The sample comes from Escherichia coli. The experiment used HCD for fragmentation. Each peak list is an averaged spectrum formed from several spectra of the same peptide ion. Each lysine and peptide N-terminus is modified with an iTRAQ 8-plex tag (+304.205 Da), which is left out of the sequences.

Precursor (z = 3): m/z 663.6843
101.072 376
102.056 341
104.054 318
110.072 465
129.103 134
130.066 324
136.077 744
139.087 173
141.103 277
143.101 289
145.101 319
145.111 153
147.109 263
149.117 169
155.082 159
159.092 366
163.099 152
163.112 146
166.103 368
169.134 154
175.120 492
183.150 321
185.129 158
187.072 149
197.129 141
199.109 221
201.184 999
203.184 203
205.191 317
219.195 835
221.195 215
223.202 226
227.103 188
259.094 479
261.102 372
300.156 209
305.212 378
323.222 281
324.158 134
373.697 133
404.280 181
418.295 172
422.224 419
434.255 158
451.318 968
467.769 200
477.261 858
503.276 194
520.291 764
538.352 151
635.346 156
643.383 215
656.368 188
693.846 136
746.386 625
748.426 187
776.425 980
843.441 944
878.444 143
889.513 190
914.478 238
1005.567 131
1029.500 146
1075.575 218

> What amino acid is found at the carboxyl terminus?
Arginine, written R.

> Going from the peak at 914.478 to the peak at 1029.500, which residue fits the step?
Difference 115.022, in line with aspartate (D) (residue mass 115.027).

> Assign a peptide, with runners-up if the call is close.
GDWLLADAPPEPFTR
Est. probability: 99%
Also possible: n/a

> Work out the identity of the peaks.
102.056 is immonium E; 159.092 is immonium W; 175.120 is y1; 300.156 is internal-LAD; 305.212 is whole tag; 324.158 is internal-PPE; 373.697 is y6^2; 422.224 is y7^2; 477.261 is b2; 520.291 is y4; 635.346 is a3; 746.386 is y6; 748.426 is a4; 776.425 is b4; 843.441 is y7; 889.513 is b5; 914.478 is y8; 1029.500 is y9; 1075.575 is b7

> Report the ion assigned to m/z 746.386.
The peak at m/z 746.386 is y6: the last 6 residues (PEPFTR), charge 1+.

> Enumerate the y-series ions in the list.
y1, y4, y6, y7, y8 and y9.

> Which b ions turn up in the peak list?
b2, b4, b5 and b7.